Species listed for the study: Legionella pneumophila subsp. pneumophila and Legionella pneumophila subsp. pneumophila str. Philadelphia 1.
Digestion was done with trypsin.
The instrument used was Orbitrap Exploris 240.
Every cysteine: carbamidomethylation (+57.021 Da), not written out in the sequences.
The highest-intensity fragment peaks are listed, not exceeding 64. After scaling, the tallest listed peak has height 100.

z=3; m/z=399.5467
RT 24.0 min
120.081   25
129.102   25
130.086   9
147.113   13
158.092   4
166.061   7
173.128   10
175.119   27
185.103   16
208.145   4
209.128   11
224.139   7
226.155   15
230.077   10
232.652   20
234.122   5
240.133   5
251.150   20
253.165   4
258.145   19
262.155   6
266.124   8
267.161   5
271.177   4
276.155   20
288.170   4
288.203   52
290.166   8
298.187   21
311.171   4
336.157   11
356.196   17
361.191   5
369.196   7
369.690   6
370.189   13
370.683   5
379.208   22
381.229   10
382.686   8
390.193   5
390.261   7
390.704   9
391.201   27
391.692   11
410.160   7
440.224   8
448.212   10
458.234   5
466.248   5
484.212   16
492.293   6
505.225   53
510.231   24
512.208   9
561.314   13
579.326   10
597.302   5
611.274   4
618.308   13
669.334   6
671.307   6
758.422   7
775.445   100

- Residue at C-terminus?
  Lysine, symbol K.

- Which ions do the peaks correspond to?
  129.102: y1-H2O, 130.086: y1-NH3, 147.113: y1, 230.077: GGD internal, 251.150: b2, 258.145: y2-H2O, 276.155: y2, 290.166: b5^2, 379.208: b3, 492.293: b4, 505.225: y5, 561.314: b5-H2O, 579.326: b5, 618.308: y6

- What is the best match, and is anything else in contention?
  IHQISLGGDEK
Conf.: confident, 99%

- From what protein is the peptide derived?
  Propionyl CoA carboxylase beta subunit (lpg1827, Q5ZUH1, Legionella pneumophila), residues 33 to 43.

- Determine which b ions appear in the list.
  b2, b3, b4 and b5.

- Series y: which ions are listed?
  y1, y2, y5 and y6.